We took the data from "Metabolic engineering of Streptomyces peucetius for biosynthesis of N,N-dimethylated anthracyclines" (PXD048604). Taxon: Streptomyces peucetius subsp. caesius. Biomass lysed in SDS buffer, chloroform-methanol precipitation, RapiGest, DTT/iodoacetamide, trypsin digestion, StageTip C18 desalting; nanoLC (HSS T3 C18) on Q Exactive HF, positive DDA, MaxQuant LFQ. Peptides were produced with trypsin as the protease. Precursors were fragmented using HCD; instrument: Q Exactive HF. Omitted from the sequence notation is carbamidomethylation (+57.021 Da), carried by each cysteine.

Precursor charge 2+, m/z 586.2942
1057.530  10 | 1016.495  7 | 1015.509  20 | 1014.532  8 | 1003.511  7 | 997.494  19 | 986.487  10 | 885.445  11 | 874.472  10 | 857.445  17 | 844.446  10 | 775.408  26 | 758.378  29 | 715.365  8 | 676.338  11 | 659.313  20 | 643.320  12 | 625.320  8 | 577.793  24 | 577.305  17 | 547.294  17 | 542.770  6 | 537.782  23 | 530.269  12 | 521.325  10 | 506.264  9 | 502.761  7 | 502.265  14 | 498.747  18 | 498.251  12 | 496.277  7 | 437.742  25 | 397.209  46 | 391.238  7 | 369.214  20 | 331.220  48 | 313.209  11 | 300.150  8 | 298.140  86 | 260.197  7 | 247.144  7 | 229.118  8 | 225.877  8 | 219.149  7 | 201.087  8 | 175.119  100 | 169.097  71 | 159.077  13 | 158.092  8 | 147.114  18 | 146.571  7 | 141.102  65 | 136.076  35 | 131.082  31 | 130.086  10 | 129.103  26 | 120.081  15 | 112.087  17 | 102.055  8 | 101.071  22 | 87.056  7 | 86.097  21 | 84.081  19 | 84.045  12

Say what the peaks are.
147.114 (y1 +K), 260.197 (y2 +L), 391.238 (y3 +M), 506.264 (y4 +D), 643.320 (y5 +H), 885.445 (y7 +EL), 542.770 (y9²⁺ +AQ), 159.077 (b2 +SA), 129.103 (y1-H2O), 130.086 (y1-NH3), 625.320 (y5-H2O), 498.251 (y8-H2O²⁺), 498.747 (y8-NH3²⁺), 131.082 (a2), 84.045 (Imm-E-H2O), 84.081 (Imm-K-NH3), 86.097 (Imm-L/I), 101.071 (Imm-Q), 102.055 (Imm-E)

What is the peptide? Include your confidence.
SAQELHDMLK
P(correct): 0.99

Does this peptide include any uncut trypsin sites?
Zero missed sites.

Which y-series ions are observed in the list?
y1, y2, y3, y4, y5, y7 and y9.